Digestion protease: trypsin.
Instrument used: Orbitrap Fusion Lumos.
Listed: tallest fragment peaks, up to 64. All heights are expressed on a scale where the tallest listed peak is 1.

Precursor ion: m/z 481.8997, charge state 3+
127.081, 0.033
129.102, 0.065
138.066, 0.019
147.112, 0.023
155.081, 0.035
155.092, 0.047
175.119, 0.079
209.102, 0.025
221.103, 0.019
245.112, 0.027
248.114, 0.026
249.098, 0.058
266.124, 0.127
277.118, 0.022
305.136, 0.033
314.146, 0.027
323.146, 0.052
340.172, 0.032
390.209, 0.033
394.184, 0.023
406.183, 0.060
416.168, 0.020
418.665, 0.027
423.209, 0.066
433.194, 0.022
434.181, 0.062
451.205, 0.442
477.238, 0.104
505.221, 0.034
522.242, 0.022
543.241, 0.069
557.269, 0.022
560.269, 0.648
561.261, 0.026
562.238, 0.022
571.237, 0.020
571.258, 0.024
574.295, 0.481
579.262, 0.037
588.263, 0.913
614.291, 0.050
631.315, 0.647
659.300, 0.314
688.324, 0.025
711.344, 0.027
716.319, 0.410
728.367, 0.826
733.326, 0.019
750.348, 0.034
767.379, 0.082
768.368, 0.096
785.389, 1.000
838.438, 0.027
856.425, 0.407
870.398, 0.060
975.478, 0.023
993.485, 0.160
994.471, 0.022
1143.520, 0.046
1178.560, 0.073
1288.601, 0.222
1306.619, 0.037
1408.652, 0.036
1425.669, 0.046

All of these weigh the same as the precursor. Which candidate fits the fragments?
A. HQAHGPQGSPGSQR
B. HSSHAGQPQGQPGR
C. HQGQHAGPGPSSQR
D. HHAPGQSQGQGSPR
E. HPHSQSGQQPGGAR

C = HQGQHAGPGPSSQR. A count of matched b and y ions gives 8 for A, 2 for B, 19 for C, 4 for D and 3 for E.

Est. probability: 99%
Peak annotations: 155.081 is int. GP, 175.119 is y1, 209.102 is int. HA, 248.114 is b2-H2O, 249.098 is b2-NH3, 266.124 is b2, 305.136 is b3-H2O, 314.146 is int. QGQ, 323.146 is b3, 390.209 is y3, 394.184 is int. GQHA, 423.209 is a4, 433.194 is b4-H2O, 434.181 is b4-NH3, 451.205 is b4, 477.238 is y4, 557.269 is y5-NH3, 560.269 is a5, 571.237 is b5-NH3, 571.258 is b12++, 574.295 is y5, 588.263 is b5, 614.291 is y6-NH3, 631.315 is y6, 659.300 is b6, 688.324 is a7, 711.344 is y7-NH3, 716.319 is b7, 728.367 is y7, 767.379 is y8-H2O, 768.368 is y8-NH3, 785.389 is y8, 856.425 is y9, 870.398 is b9, 975.478 is y10-H2O, 993.485 is y10, 1178.560 is y12, 1288.601 is y13-H2O, 1306.619 is y13